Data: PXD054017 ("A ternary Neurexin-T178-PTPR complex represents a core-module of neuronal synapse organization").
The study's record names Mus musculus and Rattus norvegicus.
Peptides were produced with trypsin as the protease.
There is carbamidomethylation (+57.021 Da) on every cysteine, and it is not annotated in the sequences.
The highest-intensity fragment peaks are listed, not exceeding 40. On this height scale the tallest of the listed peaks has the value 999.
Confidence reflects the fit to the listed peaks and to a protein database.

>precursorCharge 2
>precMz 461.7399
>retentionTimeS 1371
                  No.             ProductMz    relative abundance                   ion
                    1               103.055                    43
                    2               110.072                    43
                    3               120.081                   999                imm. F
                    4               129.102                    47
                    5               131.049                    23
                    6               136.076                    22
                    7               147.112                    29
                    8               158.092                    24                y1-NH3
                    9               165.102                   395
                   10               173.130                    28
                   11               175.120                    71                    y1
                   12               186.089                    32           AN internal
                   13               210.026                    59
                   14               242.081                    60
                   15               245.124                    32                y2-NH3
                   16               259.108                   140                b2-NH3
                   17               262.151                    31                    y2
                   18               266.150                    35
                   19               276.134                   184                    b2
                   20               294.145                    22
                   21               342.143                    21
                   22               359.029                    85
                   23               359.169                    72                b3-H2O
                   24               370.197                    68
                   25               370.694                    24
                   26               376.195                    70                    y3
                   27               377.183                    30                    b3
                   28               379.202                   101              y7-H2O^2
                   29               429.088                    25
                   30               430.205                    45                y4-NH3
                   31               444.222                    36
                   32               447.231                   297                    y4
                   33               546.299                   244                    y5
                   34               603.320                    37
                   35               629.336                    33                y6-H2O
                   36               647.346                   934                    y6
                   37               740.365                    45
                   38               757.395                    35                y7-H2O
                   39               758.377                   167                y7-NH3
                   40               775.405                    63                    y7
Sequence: FQTVANSR (99%)
Formula: C39H63N13O13
Monoisotopic mass: 921.4668 Da
Error: -1.7 ppm
Bond coverage: 7 of 7
Order taken from the database: none